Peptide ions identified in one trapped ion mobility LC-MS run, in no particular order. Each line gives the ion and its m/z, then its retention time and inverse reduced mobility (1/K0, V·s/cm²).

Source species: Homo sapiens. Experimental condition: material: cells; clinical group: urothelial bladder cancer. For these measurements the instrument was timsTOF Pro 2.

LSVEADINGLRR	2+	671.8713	22.9	0.970
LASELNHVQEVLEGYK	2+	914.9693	32.1	1.117
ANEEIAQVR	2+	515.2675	11.6	0.808
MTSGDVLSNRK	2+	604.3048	10.0	0.912
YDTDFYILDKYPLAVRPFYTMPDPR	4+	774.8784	40.1	1.014
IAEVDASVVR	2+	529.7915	17.4	0.807
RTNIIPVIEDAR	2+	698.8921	25.2	0.951
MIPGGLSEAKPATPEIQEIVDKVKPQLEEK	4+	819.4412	34.0	1.027
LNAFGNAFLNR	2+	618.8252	31.5	0.896
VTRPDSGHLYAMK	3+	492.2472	11.9	0.808
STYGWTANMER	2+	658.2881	21.7	0.902
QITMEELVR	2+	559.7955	28.9	0.871
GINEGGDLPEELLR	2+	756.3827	33.2	0.977
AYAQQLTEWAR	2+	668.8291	27.7	0.908